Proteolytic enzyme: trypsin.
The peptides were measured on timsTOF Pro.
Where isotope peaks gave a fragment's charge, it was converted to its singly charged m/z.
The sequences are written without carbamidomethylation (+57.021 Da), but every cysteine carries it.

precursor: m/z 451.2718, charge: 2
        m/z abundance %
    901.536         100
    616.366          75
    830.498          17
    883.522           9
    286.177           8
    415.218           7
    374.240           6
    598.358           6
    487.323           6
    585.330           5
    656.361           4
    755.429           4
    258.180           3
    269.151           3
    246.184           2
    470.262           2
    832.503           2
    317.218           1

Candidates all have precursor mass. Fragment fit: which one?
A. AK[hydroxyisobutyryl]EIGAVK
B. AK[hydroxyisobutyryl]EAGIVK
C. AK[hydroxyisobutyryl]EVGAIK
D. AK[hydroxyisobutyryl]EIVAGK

Candidate A. b and y ions matched in the spectrum: 11 for A, 8 for B, 6 for C and 7 for D.

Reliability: strong
Identified fragments:
| m/z | ion |
|---|---|
| 246.184 | y2 |
| 258.180 | a2 |
| 269.151 | b2-NH3 |
| 286.177 | b2 |
| 317.218 | y3 |
| 374.240 | y4 |
| 415.218 | b3 |
| 487.323 | y5 |
| 585.330 | b5 |
| 598.358 | y6-H2O |
| 616.366 | y6 |
| 656.361 | b6 |
| 755.429 | b7 |
| 830.498 | y7 |
| 901.536 | precursor |